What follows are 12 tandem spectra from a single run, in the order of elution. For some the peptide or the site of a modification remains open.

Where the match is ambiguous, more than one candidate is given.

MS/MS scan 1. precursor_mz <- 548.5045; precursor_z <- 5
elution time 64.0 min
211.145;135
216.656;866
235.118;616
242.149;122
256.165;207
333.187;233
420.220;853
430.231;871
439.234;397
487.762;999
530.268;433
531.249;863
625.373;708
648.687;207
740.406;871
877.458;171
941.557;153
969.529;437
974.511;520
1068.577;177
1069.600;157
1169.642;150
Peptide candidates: no reliable match

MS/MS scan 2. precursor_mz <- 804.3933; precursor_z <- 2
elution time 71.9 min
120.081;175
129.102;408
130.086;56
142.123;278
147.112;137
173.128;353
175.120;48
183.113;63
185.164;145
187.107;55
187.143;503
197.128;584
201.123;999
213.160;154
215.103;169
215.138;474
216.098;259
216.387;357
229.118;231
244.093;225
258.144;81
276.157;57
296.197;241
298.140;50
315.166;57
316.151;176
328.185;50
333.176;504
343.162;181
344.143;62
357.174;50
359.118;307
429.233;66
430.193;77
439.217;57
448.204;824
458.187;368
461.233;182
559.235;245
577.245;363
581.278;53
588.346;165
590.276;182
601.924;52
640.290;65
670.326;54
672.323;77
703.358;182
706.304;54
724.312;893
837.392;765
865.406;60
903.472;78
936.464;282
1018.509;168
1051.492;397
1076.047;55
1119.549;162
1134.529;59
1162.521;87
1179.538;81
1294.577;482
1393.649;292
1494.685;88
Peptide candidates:
* ITEAM[+15.9949]DATELGALEK (uncertain)
Fragment assignments:
197.128: b2-H2O
187.143: a2
215.138: b2
129.102: y1-H2O
1393.649: y13
147.112: y1
1494.685: y14
258.144: y2-H2O
276.157: y2
130.086: y1-NH3

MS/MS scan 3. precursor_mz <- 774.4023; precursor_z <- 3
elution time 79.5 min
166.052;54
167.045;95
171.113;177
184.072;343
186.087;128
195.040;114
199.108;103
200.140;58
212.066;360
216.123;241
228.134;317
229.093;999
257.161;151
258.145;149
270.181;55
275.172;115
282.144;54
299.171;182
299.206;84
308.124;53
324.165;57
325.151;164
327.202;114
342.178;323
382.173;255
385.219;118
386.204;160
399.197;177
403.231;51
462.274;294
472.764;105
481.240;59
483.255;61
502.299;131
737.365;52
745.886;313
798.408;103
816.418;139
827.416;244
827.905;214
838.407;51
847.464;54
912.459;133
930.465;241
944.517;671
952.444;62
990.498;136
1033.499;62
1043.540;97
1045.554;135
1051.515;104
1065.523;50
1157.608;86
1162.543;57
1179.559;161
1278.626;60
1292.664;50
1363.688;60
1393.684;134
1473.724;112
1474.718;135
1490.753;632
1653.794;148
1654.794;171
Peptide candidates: unassigned

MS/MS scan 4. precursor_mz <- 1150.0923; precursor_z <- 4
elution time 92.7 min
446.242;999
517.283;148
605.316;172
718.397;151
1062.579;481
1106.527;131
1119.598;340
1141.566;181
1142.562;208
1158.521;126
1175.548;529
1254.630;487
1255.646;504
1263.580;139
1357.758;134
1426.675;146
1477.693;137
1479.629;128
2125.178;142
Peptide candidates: no reliable match

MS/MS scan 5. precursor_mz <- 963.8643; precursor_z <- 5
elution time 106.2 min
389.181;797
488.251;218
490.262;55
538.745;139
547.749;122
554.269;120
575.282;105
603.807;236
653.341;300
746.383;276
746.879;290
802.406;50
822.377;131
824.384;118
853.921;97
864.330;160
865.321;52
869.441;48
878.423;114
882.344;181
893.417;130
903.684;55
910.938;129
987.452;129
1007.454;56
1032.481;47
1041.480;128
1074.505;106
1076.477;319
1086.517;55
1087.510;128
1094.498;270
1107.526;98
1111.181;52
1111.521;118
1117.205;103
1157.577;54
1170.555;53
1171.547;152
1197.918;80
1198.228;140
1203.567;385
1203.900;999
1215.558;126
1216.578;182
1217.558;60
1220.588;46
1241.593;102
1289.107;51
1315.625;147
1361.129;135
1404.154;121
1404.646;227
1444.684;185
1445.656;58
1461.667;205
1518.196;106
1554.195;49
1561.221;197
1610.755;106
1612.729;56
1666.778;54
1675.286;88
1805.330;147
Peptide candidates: not identified

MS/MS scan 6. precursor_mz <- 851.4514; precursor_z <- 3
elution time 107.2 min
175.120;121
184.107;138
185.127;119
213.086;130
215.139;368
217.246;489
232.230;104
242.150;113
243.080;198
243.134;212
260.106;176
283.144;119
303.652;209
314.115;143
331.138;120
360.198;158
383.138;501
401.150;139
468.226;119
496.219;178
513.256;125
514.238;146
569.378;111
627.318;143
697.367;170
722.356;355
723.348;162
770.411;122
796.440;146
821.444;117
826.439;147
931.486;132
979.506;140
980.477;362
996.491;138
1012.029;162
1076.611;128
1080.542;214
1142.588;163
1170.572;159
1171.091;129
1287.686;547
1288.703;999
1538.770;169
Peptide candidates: no reliable match

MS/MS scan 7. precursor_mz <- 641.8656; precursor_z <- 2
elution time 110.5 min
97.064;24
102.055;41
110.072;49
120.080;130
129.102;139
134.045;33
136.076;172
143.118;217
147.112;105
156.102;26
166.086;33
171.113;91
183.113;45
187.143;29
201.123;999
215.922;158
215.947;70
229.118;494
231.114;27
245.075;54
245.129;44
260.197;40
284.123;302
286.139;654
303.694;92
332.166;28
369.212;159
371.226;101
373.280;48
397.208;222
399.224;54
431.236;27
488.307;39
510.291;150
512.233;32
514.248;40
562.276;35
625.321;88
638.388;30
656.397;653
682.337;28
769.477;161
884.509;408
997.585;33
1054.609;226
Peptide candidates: no confident match

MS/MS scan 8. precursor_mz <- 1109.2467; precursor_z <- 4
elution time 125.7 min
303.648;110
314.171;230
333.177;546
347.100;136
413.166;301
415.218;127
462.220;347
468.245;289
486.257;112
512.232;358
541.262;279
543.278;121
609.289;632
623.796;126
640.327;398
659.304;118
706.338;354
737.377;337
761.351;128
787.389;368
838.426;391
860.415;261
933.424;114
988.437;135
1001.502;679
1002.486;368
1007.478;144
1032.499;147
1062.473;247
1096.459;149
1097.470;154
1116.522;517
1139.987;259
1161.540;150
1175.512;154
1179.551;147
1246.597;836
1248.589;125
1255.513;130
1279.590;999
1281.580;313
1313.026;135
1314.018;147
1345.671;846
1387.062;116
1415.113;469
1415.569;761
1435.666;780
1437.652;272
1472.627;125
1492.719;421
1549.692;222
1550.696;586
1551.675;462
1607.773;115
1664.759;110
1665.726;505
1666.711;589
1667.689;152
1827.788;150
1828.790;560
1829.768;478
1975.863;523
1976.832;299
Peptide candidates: no confident match

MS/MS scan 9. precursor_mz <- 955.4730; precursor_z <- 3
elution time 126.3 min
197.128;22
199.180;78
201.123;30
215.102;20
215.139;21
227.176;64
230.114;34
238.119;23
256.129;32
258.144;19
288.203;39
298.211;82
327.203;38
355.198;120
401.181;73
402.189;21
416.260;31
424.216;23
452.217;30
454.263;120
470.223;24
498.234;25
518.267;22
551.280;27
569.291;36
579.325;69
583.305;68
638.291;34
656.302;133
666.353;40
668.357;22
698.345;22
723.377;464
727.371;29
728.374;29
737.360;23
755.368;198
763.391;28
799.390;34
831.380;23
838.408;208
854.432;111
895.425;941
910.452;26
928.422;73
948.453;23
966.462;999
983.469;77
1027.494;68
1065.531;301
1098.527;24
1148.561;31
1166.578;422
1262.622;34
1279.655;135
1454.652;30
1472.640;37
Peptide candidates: unidentified

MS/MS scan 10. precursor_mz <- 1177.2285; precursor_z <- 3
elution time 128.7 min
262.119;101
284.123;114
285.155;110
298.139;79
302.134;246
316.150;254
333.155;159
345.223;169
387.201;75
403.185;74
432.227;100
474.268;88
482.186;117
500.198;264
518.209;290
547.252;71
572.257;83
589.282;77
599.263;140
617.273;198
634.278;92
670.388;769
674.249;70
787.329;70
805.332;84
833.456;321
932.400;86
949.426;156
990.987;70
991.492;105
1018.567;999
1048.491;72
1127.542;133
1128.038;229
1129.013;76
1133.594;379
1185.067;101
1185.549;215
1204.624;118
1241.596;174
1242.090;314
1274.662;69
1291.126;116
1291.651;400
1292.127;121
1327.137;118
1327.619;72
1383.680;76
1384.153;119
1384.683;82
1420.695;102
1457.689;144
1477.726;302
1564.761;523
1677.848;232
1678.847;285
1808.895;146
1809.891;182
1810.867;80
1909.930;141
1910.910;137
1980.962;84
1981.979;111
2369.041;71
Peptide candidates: unidentified

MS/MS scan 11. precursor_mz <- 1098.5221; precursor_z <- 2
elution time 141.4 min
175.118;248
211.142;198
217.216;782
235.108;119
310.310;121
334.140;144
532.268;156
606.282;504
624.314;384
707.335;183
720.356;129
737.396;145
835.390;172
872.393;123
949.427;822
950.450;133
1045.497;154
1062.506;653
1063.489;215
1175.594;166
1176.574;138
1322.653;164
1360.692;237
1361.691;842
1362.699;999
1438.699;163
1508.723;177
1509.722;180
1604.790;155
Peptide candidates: no peptide assigned

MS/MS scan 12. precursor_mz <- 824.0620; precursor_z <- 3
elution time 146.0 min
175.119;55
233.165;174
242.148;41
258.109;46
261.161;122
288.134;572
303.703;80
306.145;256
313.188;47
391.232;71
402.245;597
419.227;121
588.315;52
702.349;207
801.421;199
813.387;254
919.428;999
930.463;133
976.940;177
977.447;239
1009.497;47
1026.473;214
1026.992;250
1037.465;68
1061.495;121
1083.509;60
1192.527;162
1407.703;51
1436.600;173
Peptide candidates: unidentified

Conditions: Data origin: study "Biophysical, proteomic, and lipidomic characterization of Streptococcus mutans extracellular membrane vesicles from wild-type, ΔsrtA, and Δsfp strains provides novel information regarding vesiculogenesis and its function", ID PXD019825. The sample originates from Streptococcus mutans serotype C. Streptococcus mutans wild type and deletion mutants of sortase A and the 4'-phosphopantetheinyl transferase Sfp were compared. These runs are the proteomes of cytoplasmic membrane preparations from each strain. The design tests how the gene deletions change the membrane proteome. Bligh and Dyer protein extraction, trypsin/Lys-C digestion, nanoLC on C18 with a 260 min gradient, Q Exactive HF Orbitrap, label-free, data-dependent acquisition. Conditions of this sample: material: cytoplasmic membrane; medium: Terleckyj defined medium; genotype: sfp deletion. The protease here was trypsin. The mass spectrometer used for acquisition was Q Exactive HF.